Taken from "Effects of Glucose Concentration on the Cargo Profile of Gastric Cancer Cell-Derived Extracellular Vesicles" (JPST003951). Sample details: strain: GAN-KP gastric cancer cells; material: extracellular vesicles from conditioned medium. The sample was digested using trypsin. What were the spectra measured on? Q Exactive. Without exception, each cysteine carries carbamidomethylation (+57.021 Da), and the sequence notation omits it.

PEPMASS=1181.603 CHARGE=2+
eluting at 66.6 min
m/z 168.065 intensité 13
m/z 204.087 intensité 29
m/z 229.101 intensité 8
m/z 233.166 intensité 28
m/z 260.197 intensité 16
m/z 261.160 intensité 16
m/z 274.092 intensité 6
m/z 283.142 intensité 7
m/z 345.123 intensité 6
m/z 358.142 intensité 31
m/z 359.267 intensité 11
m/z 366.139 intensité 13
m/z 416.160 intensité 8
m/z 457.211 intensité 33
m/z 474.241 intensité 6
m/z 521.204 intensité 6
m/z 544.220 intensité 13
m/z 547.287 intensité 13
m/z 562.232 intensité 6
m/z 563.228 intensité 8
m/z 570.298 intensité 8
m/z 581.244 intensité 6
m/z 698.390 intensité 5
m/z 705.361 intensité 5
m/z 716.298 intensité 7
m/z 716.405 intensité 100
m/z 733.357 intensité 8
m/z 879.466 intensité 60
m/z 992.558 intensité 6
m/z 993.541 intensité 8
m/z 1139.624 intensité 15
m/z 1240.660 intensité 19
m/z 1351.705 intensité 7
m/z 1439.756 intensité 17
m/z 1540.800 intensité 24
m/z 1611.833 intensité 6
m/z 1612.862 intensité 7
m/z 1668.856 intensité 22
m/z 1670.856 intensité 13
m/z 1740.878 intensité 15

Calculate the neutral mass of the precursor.
2361.191 Da, obtained as 2 × (m/z − 1.00728).

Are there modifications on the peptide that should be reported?
No modification to report.

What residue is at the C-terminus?
Lysine (K).

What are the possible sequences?
FISGSMAGATAQTFIYPMEVLK [high]

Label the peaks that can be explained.
int. PM: 229.10
a2: 233.17
y2: 260.20
b2: 261.16
int. PME: 358.14
y3: 359.27
int. PMEV: 457.21
b5-H2O: 474.24
int. YPME: 521.20
int. PMEVL: 570.30
y6-H2O: 698.39
y6: 716.41
y7: 879.47
y8: 992.56
y9: 1139.62
y10: 1240.66
y11-NH3: 1351.71
y12: 1439.76
y13: 1540.80
y14: 1611.83
y15: 1668.86

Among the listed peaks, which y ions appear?
y2, y3, y6, y7, y8, y9, y10, y12, y13, y14 and y15.